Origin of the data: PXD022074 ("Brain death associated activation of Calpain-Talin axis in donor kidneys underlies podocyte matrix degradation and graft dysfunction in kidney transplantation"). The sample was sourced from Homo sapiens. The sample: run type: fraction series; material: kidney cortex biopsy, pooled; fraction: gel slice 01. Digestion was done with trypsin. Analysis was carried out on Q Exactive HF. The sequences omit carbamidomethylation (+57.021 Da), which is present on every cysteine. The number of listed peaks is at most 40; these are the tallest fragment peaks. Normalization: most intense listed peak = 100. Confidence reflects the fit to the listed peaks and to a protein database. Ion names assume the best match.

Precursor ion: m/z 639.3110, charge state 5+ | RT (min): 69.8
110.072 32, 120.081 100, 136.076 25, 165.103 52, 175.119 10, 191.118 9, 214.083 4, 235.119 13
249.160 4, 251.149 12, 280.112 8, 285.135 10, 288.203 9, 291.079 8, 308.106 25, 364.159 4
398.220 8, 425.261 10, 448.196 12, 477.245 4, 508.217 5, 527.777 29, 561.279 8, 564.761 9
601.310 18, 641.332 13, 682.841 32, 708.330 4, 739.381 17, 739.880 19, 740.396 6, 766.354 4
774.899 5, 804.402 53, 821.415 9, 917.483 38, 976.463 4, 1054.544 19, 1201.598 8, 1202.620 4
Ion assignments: F immonium at 120.081, y6 at 804.402, y7 at 917.483, y10++ at 682.841, H immonium at 110.072, y8++ at 527.777, b2 at 308.106, Y immonium at 136.076, y11++ 13C at 739.880, y8 at 1054.544, y9++ at 601.310, y11++ at 739.381, y5 at 641.332, int(PH) at 235.119, int(YFH) at 448.196, int(HL) at 251.149, int(FH) at 285.135, y1 at 175.119, y3 at 425.261, y2 at 288.203, b10++ at 564.761, int(FHL) at 398.220, int(LYFH) at 561.279, y9 at 1201.598, a2 at 280.112, b9++ at 508.217, y12++ at 774.899, int(PHE) at 364.159, y16++ at 976.463, b13++ at 708.330, int(LPHE) at 477.245
Call: FCGSSLPHELLSSDNALYFHLYSEHLR
Confidence: 0.99
Mods: only the fixed ones
Molecular formula: C144H210N38O43S
Monoisotopic mass: 3191.5135 Da
Precursor mass error: +1.6 ppm
Explained intensity: 85%
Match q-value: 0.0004
Protein: Cubilin (CUBN, O60494)
Position in protein: 548-574
Organism: Homo sapiens